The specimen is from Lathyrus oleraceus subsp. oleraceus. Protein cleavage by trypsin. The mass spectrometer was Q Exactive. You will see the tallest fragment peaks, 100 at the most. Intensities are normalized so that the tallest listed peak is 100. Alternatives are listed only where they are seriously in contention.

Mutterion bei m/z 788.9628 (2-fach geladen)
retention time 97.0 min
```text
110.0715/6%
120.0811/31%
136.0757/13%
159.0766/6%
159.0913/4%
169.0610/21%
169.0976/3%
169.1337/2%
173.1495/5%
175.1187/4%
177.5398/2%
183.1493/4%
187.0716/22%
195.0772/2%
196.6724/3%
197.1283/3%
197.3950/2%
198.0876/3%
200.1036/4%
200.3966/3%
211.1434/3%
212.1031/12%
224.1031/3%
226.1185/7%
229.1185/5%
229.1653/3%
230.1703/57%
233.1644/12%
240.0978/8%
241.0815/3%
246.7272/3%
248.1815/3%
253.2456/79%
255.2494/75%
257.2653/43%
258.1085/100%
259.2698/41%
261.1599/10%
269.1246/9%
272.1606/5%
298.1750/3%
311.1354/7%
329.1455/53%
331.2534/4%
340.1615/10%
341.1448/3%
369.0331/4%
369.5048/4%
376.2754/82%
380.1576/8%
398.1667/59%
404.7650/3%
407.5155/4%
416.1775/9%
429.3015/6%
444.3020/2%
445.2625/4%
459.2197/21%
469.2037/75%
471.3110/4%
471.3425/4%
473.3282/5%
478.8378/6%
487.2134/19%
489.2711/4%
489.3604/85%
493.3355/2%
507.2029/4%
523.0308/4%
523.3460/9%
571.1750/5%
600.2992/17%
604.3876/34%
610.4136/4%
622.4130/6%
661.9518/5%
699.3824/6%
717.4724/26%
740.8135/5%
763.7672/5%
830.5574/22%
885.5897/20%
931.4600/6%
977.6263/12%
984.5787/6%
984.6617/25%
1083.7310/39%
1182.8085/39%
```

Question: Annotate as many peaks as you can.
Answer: {"immonium F": 120.0811, "a2": 159.0766, "b2-H2O": 169.0610, "b2": 187.0716, "int(GAA)": 200.1036, "int(LD)": 229.1185, "cleaved tag": 230.1703, "int(LF-CO)": 233.1644, "b3-H2O": 240.0978, "b3": 258.1085, "int(LF)": 261.1599, "int(SAL)": 272.1606, "b4-H2O": 311.1354, "b4": 329.1455, "y1": 376.2754, "b5-H2O": 398.1667, "b5": 416.1775, "a6": 459.2197, "b6-H2O": 469.2037, "b6": 487.2134, "int(FLLD)": 489.2711, "y2": 489.3604, "b7": 600.2992, "y3": 604.3876, "y4": 717.4724, "y5": 830.5574, "y6": 977.6263}

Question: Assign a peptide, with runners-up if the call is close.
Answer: [Acetyl]-SGAASALFLLDIK[TMT6plex] (99%)

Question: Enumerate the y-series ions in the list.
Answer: y1, y2, y3, y4, y5 and y6.

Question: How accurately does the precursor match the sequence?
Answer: m/z calculated: 788.9610. Resulting error: +2.2 ppm.